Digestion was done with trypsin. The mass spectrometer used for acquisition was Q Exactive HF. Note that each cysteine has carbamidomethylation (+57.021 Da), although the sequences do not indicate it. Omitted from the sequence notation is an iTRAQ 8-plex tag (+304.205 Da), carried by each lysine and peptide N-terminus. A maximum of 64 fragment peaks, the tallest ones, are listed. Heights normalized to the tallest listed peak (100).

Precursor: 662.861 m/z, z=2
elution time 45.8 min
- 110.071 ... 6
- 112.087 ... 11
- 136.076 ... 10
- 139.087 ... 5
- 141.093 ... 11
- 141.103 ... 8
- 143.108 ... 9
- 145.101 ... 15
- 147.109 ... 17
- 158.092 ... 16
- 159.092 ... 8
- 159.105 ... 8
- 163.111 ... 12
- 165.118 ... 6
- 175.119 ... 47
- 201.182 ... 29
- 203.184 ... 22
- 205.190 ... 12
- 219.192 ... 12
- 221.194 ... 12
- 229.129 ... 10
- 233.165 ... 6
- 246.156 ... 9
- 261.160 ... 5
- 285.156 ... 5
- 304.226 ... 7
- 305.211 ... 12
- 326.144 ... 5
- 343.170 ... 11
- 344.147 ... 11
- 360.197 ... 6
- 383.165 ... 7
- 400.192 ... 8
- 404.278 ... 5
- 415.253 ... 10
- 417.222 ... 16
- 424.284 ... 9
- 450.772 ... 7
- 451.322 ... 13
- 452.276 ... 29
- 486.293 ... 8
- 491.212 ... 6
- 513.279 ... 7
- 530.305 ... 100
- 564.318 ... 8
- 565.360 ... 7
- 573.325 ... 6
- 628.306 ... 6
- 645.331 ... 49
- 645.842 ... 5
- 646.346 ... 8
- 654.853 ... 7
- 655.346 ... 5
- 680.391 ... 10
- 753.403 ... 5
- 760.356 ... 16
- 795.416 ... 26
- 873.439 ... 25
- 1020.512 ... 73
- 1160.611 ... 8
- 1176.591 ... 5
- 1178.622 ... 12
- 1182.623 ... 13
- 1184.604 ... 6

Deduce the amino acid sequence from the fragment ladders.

Neutral mass 1323.707 Da (precursor m/z 662.861, 2+).

Reading from the C-terminal end, the y series starts at water plus a proton (19.018):
y1 175.119: +156.101 = R
y2 246.156: +71.037 = A
y3 360.197: +114.041 = N
y4 417.222: +57.025 = G
y5 530.305: +113.083 = L/I
y6 645.331: +115.026 = D
y7 760.356: +115.025 = D
y8 873.439: +113.083 = L/I
Final y -> MH+: 451.28 = F with the terminal +304.21

With a proton (1.007) as the starting point, the b ladder from the N-terminus reads:
b1 452.276: +451.269 = F with the terminal +304.21
b2 565.360: +113.084 = L/I
b3 680.391: +115.031 = D
b4 795.416: +115.025 = D

The spectrum is assigned to FLDDLGNAR, calculated mass 1323.709 Da. The mass differences alone cannot distinguish L from I.

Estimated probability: 99%
Fragment matches: 112.09 Imm-R-NH3 | 158.09 y1-NH3 | 175.12 y1 | 229.13 y2-NH3 | 246.16 y2 | 285.16 internal-LGN | 305.21 tag ion | 343.17 y3-NH3 | 344.15 internal-LDD | 360.20 y3 | 400.19 y4-NH3 | 417.22 y4 | 424.28 a1 | 452.28 b1 | 513.28 y5-NH3 | 530.31 y5 | 565.36 b2 | 628.31 y6-NH3 | 645.33 y6 | 680.39 b3 | 760.36 y7 | 795.42 b4 | 873.44 y8